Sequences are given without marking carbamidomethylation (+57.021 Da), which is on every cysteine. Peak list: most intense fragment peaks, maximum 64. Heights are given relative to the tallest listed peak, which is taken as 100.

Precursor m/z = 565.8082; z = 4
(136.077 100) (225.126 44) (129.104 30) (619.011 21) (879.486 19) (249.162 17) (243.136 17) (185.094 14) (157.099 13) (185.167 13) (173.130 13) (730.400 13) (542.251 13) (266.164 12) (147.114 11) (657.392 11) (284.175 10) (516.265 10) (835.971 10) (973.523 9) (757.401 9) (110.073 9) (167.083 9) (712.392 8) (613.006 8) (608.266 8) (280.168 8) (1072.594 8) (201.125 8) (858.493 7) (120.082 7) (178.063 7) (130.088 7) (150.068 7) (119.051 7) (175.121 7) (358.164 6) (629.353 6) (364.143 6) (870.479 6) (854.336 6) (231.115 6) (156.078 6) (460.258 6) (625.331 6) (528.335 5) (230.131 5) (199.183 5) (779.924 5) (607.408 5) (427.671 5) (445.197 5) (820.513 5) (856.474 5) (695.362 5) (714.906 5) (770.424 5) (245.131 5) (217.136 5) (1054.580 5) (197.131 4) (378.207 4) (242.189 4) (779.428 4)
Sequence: [Acetyl]-SLYPSLEDLKVDKVIQAQTA
Match confidence: 90%
PTMs: acetylation on the N-terminus; Theoretical neutral mass: 2259.1998 Da; From protein: Syntenin-1 (SDCBP, O00560); Position in protein: 2-21
Assignments: Imm-Y (136.077), int(SL) (201.125), b(2)-H2O (225.126), b(2) (243.136), a(3) (378.207), y(17)^3 (619.011), y(12)^2 (657.392), y(7)-H2O (712.392), y(13)^2 (714.906), y(7) (730.400), b(13)-NH3^2 (757.401), y(14)-H2O^2 (770.424), y(14)^2 (779.428), y(14)^2 iso1 (779.924), y(15)^2 (835.971), y(8) (858.493), y(16)-H2O^2 (870.479), y(16)^2 (879.486), y(9) (973.523), y(10)-H2O (1054.580), y(10) (1072.594)

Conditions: The sample analysed here came from Homo sapiens. The method of fragmentation was HCD.